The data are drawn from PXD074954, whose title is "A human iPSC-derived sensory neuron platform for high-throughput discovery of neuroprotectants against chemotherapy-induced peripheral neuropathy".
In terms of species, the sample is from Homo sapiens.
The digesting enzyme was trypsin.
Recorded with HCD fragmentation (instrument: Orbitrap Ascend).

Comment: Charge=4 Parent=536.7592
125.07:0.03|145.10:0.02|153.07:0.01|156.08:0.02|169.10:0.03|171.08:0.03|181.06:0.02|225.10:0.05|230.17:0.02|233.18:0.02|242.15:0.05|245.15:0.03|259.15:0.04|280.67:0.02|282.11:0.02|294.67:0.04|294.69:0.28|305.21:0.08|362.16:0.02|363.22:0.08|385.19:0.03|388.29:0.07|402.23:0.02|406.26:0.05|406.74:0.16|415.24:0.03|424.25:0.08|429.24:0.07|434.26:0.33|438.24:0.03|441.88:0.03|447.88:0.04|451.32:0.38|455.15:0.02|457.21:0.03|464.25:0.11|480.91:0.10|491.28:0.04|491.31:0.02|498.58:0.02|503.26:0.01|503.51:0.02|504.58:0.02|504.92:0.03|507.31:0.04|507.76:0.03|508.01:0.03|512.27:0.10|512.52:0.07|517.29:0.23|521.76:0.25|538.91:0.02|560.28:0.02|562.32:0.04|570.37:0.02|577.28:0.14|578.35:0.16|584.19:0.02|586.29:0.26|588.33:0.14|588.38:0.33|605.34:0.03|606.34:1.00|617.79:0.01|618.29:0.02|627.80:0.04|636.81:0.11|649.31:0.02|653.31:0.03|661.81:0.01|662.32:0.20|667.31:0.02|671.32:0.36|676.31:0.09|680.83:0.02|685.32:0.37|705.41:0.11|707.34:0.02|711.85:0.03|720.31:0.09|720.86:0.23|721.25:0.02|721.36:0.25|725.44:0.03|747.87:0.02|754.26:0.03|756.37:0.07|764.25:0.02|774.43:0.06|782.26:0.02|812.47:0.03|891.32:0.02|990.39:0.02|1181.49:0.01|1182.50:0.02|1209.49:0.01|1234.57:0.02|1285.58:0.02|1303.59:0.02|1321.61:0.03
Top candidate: [+304.2071]-ETAVS[+79.9663]TEDDSHHK[+304.2071], likely, 65%; or [+304.2071]-ETAVST[+79.9663]EDDSHHK[+304.2071], long shot, 30%
The fragments leave the site open.
Source protein: SPARC-like protein 1 (SPARCL1, Q14515)
Position in protein: 55-67
Protein's organism: Homo sapiens
Fragment matches for the first candidate: 606.34 (b3); 451.32 (y1); 671.32 (y9-H3PO4 2+); 588.38 (y2); 434.26 (b1); 294.69 (y2 2+); 586.29 (y7 2+); 521.76 (y6 2+); 721.36 (y10-H3PO4 2+ isotope); 517.29 (b2-H2O); 720.86 (y10-H3PO4 2+); 406.74 (y4 2+); 578.35 (a3); 577.28 (y7-H2O 2+); 588.33 (b3-H2O); 464.25 (y5 2+); 705.41 (b4); 636.81 (y8 2+); 512.27 (precursor-H3PO4 4+); 720.31 (y9 2+); 305.21 (tag ion); 363.22 (y3 2+); 512.52 (precursor-H3PO4 4+ isotope); 756.37 (y11-H3PO4 2+); 774.43 (b5-H3PO4); 406.26 (a1); 225.10 (internal SH); 507.31 (a2); 627.80 (y8-H2O 2+); 1321.61 (b10-H3PO4); 725.44 (y3); 812.47 (y4); 455.15 (internal DDSH); 1234.57 (b9-H3PO4); 570.37 (y2-H2O); 362.16 (internal SHH)